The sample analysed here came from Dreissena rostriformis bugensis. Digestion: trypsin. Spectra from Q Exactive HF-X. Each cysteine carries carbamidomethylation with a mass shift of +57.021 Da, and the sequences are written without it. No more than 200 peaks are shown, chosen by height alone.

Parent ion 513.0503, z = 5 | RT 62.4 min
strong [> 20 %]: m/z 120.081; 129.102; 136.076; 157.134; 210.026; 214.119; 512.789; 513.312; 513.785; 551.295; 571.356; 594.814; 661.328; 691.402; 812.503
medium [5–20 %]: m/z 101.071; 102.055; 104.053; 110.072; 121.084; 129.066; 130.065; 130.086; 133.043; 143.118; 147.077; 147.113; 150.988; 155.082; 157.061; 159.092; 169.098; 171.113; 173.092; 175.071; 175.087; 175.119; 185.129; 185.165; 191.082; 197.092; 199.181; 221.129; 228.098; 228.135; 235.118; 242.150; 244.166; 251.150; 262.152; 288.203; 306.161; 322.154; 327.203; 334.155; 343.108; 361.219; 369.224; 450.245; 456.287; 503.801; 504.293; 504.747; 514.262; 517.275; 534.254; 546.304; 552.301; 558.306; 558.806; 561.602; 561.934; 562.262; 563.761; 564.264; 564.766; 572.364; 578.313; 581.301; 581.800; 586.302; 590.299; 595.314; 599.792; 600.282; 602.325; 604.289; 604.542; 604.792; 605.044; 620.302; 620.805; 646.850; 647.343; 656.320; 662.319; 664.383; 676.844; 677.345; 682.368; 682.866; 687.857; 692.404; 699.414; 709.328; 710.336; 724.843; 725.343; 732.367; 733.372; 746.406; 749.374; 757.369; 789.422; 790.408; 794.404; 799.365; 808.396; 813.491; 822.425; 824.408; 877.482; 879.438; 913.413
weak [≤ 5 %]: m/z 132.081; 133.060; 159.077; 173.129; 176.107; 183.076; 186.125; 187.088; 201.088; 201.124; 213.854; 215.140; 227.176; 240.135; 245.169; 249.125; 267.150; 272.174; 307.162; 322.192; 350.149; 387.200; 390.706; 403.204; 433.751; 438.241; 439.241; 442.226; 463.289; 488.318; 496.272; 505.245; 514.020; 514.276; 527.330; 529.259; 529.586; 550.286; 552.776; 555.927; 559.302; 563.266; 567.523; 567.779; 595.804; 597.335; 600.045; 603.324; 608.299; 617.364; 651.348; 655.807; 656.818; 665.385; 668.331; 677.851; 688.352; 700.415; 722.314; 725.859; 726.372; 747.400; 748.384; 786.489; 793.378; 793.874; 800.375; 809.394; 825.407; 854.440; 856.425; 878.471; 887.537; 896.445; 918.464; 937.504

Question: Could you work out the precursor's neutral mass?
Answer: In daltons, 2560.215, from (m/z − 1.00728) × 5.

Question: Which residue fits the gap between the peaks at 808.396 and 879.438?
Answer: The match is alanine (A): gap 71.042, residue mass 71.037.

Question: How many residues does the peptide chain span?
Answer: It contains 21 residues.

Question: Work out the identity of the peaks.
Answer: 120.08 -> immonium F, 661.33 -> y6, 110.07 -> immonium H, 175.12 -> y1, 546.30 -> y5, 159.09 -> immonium W, 724.84 -> y12(2+), 262.15 -> y2, 709.33 -> b5, 121.08 -> immonium F isotope, 102.06 -> immonium E, 562.26 -> int FREE, 322.15 -> int PHS, 789.42 -> y7, 561.60 -> y14(3+), 808.40 -> b6, 879.44 -> b7, 725.34 -> y12(2+) isotope, 561.93 -> y14(3+) isotope, 361.22 -> y3, 710.34 -> b5 isotope, 514.26 -> int REEV, 101.07 -> immonium Q, 267.15 -> a2, 793.38 -> y13(2+), 918.46 -> y8, 793.87 -> y13(2+) isotope, 809.39 -> b6 isotope, 563.27 -> int FREE isotope, 552.78 -> y9(2+)

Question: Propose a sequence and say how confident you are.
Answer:
- FFREEVAPHSEQWEKDGQVSR: secure, 99%

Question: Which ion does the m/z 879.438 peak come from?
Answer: The ion b7 accounts for m/z 879.438: the first 7 residues (FFREEVA), charge 1+.